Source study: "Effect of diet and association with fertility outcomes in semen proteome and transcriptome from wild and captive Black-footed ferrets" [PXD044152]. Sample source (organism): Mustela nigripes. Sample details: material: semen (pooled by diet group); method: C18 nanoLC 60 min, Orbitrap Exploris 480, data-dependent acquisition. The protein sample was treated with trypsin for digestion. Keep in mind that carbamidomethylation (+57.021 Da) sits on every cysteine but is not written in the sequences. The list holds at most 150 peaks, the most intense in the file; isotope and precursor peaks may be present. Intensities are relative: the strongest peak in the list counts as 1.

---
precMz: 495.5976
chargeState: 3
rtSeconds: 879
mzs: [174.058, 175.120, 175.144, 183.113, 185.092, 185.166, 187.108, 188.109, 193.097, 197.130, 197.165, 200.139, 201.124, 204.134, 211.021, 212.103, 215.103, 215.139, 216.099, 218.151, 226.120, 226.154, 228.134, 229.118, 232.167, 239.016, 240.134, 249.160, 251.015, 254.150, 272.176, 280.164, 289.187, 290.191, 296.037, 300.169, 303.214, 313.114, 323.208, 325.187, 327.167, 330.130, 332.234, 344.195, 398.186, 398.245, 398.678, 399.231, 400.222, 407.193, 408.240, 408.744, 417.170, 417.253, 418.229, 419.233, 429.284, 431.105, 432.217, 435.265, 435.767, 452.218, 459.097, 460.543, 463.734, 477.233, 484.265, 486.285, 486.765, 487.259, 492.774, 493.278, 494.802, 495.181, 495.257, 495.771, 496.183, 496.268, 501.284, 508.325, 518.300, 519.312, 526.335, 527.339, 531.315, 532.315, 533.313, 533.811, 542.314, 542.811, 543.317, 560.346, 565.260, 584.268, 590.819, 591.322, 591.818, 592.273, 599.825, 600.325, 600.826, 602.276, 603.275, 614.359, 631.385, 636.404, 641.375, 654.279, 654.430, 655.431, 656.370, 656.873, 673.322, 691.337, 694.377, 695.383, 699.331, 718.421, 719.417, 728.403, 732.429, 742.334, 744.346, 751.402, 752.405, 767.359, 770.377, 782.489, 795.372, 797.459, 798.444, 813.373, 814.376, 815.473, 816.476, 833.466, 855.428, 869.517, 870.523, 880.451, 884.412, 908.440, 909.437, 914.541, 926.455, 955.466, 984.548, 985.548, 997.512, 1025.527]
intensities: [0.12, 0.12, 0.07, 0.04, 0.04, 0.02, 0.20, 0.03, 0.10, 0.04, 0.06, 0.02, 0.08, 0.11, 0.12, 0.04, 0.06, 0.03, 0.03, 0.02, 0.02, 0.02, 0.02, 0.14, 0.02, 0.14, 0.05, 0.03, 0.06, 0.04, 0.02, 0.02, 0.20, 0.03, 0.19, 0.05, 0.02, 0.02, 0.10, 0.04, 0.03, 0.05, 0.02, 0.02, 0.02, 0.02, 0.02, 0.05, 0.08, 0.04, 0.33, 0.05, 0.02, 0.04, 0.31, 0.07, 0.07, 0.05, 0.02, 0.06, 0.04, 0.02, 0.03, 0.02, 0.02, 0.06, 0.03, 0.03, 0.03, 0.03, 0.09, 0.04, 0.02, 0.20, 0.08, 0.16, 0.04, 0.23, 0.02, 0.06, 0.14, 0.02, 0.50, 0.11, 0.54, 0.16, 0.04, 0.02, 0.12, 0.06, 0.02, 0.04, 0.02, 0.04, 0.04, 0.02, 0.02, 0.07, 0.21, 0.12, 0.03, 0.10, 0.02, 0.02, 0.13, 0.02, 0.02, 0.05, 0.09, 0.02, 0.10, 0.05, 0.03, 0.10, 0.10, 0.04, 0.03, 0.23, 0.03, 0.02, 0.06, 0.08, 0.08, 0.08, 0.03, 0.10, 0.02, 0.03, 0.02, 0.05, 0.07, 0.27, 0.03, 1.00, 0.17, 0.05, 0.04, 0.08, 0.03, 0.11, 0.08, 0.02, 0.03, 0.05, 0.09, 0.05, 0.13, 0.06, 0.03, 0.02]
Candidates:
  [+42.0106]-MLDVDSQKPPKGK [99%]
Precursor mass error: +0.3 ppm
Matched intensity: 25%
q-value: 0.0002
Peaks accounted for:
204.13,y2 +GK
429.28,y4 +PK
526.34,y5 +P
654.43,y6 +K
782.49,y7 +Q
869.52,y8 +S
435.27,y8^2+
984.55,y9 +D
492.77,y9^2+
542.31,y10^2+ +V
599.83,y11^2+ +D
400.22,y11^3+
656.37,y12^2+ +L
174.06,b1 +[+42.0106]-M
187.11,y2-NH3
484.27,y9-NH3^2+
590.82,y11-H2O^2+
323.21,int(KPP)
330.13,int(DVD)
344.20,int(SQK)
188.11,y2-NH3 isotope
435.77,y8^2+ isotope
493.28,y9^2+ isotope
527.34,y5 isotope
542.81,y10^2+ isotope
543.32,y10^2+ 2nd isotope
591.32,y11-H2O^2+ isotope
591.82,y11-H2O^2+ 2nd isotope
600.33,y11^2+ isotope
600.83,y11^2+ 2nd isotope
655.43,y6 isotope
656.87,y12^2+ isotope
870.52,y8 isotope
985.55,y9 isotope
Likely interfering peptide: AAAGTKEDPNLVPSITNKR/4 at m/z 496.27, with y1 175.12, y2 303.21, y5 631.39, y6 718.42, y7 815.47, y8 914.54